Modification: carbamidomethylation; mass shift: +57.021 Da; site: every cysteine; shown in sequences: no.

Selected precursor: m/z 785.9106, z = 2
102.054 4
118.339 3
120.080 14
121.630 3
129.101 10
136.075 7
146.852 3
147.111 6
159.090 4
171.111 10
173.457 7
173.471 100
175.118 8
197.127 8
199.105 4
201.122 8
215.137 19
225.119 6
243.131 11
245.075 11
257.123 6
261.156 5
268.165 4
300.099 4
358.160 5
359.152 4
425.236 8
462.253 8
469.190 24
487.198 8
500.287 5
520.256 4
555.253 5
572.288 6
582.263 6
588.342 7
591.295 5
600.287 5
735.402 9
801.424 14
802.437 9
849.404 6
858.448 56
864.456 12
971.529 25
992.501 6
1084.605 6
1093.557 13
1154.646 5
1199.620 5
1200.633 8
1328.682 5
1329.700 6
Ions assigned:
  147.111 y1
  462.253 y4
  591.295 y5
  801.424 y7
  858.448 y8
  971.529 y9
  1084.605 y10
  1328.682 y12
  243.131 b2
  487.198 b4
  600.287 b5
  129.101 y1-H2O
  225.119 b2-H2O
  469.190 b4-H2O
  102.054 a1
  215.137 a2
  572.288 a5
  268.165 int LGP
  358.160 int LED
ID: ELEDLLGPLEESVK (probable)
Mods: none | Elemental formula: C69H115N15O26 | Theoretical neutral mass: 1569.8138 Da | Error: -4.5 ppm | Explained intensity: 41% | Backbone bonds with an ion: 8 of 13 | Precursor neutral mass: 1569.807 Da | Stretches of unproven order: E1-L2, E3-D4, P8-L9, E11-V13

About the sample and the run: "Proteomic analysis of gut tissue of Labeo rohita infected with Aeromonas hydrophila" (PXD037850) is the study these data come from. In terms of species, the sample is from Labeo rohita. Recorded for this sample: material: intestine tissue; treatment: vehicle (PBS injection); time: 48 hours post infection. Protease used: trypsin. Instrument: Orbitrap Fusion, HCD.